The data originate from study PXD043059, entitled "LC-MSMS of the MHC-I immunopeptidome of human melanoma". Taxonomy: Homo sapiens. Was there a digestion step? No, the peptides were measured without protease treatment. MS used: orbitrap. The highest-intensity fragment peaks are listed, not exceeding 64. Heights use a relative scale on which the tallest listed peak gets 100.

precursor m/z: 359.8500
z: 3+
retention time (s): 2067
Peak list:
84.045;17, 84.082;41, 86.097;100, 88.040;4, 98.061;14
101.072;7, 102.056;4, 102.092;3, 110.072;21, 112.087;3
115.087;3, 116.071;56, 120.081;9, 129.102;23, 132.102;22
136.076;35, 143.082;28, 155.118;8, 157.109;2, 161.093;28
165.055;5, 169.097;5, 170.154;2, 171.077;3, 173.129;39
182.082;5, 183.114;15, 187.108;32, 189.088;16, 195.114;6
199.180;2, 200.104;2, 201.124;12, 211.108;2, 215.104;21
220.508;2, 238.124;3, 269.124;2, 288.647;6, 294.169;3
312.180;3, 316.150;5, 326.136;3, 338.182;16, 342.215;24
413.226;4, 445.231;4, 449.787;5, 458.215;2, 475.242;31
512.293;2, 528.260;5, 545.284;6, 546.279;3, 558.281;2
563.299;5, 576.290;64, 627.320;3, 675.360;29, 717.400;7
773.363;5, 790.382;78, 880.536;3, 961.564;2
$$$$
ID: STVDVTHRY (prob. 99%)
Chemical formula: C46H72N14O16
Monoisotopic mass: 1076.5251 Da
Matched intensity: 39%
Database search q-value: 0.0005
Protein match: Zinc finger homeobox protein 2 (ZFHX2, Q9C0A1)
Taxon: Homo sapiens
Order not fixed by the main ion series: S1-T2
Peak assignments: imm. D (88.04) | imm. H (110.07) | imm. R-NH3 (112.09) | imm. Y (136.08) | a2 (161.09) | b2-H2O (171.08) | y1 (182.08) | b2 (189.09) | y3++ (238.12) | y4++ (288.65) | TVD internal (316.15) | y2 (338.18) | y7++ (445.23) | y3-NH3 (458.22) | y3 (475.24) | y4-H2O (558.28) | y4 (576.29) | y5 (675.36) | y6-NH3 (773.36) | y6 (790.38)